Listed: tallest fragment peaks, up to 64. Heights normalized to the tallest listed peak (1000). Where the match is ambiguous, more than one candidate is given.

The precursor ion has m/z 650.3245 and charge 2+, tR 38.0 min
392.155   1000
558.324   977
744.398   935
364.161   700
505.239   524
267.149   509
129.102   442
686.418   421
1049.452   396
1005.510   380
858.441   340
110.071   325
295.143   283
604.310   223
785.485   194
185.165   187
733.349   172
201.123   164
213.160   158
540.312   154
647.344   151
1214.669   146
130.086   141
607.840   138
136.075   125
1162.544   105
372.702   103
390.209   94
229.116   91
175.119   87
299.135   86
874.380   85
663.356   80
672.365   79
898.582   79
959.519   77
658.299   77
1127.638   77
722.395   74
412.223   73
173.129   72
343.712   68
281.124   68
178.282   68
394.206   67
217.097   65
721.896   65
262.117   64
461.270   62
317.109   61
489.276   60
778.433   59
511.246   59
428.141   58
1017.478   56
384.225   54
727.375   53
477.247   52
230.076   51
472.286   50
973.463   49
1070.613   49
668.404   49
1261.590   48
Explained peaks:
- 175.119: y1 +R
- 390.209: y3 +SQ
- 489.276: y4 +V
- 647.344: y6 +SA
- 744.398: y7 +P
- 372.702: y7++
- 858.441: y8 +N
- 1005.510: y9 +F
- 295.143: b2 +FF
- 727.375: y7-NH3
- 267.149: a2
- 281.124: int NPS-H2O
- 299.135: int NPS
Top hit: FFFNPSAVSQR
Confidence: 99%
Molecular formula: C61H86N16O16
Calculated mass: 1298.6408 Da
Precursor mass error: -4.9 ppm
Observed mass: 1298.634 Da
Order not shown by the fragments: S6-A7, S9-Q10

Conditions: Enzyme used for proteolysis: trypsin. Acquisition: HCD on Orbitrap Fusion Lumos.